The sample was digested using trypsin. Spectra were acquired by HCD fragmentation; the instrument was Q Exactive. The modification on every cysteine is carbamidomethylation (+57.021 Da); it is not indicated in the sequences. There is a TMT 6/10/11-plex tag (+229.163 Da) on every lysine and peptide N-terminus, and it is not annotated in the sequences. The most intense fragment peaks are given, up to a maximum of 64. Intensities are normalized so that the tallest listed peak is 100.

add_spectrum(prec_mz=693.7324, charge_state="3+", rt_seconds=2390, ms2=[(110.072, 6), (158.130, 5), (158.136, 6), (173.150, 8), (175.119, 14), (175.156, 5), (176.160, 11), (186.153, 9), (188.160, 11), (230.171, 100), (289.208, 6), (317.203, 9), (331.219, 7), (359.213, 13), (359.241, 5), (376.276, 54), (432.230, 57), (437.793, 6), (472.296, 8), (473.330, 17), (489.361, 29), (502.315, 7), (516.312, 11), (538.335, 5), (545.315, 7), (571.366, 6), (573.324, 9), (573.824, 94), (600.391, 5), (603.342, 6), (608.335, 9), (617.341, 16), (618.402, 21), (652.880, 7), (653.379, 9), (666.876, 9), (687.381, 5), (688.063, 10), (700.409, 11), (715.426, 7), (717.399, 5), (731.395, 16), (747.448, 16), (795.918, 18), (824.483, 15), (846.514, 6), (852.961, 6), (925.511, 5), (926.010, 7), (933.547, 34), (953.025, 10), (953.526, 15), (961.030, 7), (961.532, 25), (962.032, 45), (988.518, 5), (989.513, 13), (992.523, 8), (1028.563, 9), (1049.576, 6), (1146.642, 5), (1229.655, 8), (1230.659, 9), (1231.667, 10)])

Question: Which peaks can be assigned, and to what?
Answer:
- 376.28: y1
- 489.36: y2
- 618.40: y3
- 747.45: y4
- 846.51: y5
- 933.55: y6
- 824.48: y10^2+
- 317.20: b1
- 432.23: b2
- 545.32: b3
- 516.31: b5^2+
- 1146.64: b6
- 573.82: b6^2+
- 617.34: b7^2+
- 666.88: b8^2+
- 731.40: b9^2+
- 795.92: b10^2+
- 600.39: y3-H2O
- 608.34: b7-H2O^2+
- 289.21: a1
- 688.06: prec-NH3^3+
- 230.17: intact tag

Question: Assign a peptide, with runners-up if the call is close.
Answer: SDLKEDSVEELK - 99%
Probably mixed in: ELVEAQELAR (2+, m/z 693.89): y1 175.12, y3 359.24, b2 472.30, b3 571.37, y6 687.38, b4 700.41